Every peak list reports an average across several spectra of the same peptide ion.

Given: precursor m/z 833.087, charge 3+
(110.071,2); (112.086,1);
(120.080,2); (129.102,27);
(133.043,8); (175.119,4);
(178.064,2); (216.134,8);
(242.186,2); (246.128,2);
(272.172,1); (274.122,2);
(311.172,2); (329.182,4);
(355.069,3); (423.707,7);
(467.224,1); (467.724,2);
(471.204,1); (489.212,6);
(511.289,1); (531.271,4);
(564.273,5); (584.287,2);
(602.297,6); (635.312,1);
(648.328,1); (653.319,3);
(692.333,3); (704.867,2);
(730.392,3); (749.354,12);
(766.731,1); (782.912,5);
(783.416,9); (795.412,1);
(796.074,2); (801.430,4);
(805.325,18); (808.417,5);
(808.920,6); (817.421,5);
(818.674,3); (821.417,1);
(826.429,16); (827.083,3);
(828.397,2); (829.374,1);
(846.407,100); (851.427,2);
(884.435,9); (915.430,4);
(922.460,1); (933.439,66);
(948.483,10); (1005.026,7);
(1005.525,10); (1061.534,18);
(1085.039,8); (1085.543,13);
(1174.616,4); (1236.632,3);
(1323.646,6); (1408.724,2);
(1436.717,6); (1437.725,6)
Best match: [+42.0106]-ASKC[+57.0215]LKAGFSSGSLKSPGGASGGSTR
Est. probability: 95%
Competing matches: nothing close
Modifications: acetylation on the N-terminus and carbamidomethylation on C4 | Calculated mass: 2496.2391 Da | Backbone bonds with an ion: 16 of 25 | Protein match: Keratin, type I cuticular Ha5 (KRT35, Q92764) | Position in protein: 2-27 | Order not shown by the fragments: S2-K3, G8-F9, S10-S13, S21-T25
Assignments:
112.086  immonium R-NH3
120.080  immonium F
133.043  immonium C(cam)
175.119  y(1)
216.134  SK internal
242.186  LK internal
246.128  C[+57.0215]L-CO internal
274.122  C[+57.0215]L internal
311.172  b(3)-H2O
329.182  b(3)
423.707  y(10)^2+
467.224  y(11)^2+
471.204  b(4)-H2O
489.212  b(4)
531.271  y(12)^2+
564.273  y(6)
584.287  b(5)-H2O
602.297  b(5)
635.312  y(7)
653.319  b(13)-H2O^2+
692.333  y(8)
730.392  b(6)
749.354  y(9)
782.912  b(15)^2+
783.416  b(7)-H2O
795.412  y(25)^3+
801.430  b(7)
817.421  b(16)-H2O^2+
826.429  b(16)^2+
827.083  precursor-H2O^3+
828.397  y(10)-H2O
829.374  y(10)-NH3
846.407  y(10)
884.435  y(20)^2+
915.430  y(11)-H2O
933.439  y(11)
948.483  y(21)^2+
1005.026  y(22)^2+
1005.525  b(9)
1061.534  y(12)
1085.039  y(23)^2+
1085.543  y(23)^2+ 13C
1174.616  y(13)
1323.646  b(13)
1408.724  a(14)
1436.717  b(14)
1437.725  b(14) 13C

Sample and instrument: Organism of origin: Homo sapiens. MS2 fragmentation method: HCD.